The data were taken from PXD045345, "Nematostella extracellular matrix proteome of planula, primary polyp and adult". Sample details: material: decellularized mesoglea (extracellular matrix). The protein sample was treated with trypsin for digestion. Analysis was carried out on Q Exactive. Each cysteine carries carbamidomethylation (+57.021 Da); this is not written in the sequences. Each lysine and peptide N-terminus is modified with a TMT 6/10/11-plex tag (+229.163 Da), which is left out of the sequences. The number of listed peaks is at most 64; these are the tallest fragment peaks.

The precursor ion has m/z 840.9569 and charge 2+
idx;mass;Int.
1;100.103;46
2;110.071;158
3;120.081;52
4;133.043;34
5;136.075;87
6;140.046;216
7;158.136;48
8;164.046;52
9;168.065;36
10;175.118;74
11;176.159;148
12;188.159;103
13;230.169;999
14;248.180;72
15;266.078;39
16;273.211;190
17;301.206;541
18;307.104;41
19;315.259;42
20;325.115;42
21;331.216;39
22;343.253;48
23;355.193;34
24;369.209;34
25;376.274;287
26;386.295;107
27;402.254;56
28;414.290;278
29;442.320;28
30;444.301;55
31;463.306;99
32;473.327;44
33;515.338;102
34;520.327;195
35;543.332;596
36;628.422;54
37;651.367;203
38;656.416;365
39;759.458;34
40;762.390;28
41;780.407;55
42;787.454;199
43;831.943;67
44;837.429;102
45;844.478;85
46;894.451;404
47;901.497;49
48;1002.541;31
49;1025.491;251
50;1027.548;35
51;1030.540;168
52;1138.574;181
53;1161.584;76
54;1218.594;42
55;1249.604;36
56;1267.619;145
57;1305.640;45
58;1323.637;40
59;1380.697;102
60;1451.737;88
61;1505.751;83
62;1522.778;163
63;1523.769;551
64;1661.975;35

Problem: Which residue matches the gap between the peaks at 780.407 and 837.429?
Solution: Between the peaks lies a gap of 57.022, matching glycine (G), for which the residue mass is 57.021.

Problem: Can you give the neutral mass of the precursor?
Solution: 1679.899 Da = 2 × (m/z − 1.00728).

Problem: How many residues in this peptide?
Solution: 12 residues long.

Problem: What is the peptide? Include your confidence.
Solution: AIELMGGEMGSK (0.99)

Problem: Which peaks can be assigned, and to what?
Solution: 230.17: whole tag | 273.21: a1 | 301.21: b1 | 376.27: y1 | 386.30: a2 | 414.29: b2 | 463.31: y2 | 515.34: a3 | 520.33: y3 | 543.33: b3 | 628.42: a4 | 651.37: y4 | 656.42: b4 | 759.46: a5 | 780.41: y5 | 787.45: b5 | 831.94: p-H2O^2 | 837.43: y6 | 844.48: b6 | 894.45: y7 | 901.50: b7 | 1002.54: a8 | 1025.49: y8 | 1030.54: b8 | 1138.57: y9 | 1161.58: b9 | 1218.59: b10 | 1249.60: y10-H2O | 1267.62: y10 | 1305.64: b11 | 1380.70: y11

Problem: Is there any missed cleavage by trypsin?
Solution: No.

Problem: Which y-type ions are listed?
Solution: y1, y2, y3, y4, y5, y6, y7, y8, y9, y10 and y11.

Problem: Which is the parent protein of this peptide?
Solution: fumarate hydratase (NEMVEDRAFT_v1g237597, A7SYK1), residues 149 to 160.